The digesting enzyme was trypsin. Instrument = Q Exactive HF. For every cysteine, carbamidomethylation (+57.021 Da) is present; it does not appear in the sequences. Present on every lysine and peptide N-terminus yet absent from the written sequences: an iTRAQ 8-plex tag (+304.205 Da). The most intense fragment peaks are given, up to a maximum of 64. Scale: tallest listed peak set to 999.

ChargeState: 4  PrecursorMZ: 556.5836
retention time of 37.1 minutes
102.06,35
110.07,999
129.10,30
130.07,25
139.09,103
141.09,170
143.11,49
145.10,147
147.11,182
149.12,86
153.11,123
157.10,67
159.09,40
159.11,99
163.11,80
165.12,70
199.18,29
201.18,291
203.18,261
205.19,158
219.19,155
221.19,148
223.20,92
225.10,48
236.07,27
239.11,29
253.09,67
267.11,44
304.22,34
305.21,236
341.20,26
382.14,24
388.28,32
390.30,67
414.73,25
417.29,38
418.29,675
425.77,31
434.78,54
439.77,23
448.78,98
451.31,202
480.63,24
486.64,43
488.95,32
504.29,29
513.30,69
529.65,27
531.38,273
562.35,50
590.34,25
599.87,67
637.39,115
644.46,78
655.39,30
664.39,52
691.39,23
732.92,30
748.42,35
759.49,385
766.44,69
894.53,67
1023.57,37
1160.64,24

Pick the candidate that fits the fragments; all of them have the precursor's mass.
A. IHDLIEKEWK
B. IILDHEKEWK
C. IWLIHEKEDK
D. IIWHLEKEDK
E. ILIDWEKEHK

B, namely IILDHEKEWK.

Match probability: 99%
Marked peaks:
110.07 immonium H
418.29 b1
759.49 b4
531.38 b2
305.21 intact tag
451.31 y1
637.39 y2
448.78 b5^2+
644.46 b3
513.30 b6^2+
766.44 y3
599.87 y4^2+
390.30 a1
894.53 y9-H2O^2+
253.09 int(DH)
664.39 y5^2+
562.35 int(EK)
225.10 int(DH-CO)
267.11 int(HE)
486.64 b7^3+
159.09 immonium W
102.06 immonium E
748.42 y3-H2O
488.95 y6^3+
655.39 y5-H2O^2+
732.92 y6^2+
504.29 b6-H2O^2+
239.11 int(HE-CO)
529.65 b8^3+
382.14 int(DHE)
691.39 int(EKE)
439.77 b5-H2O^2+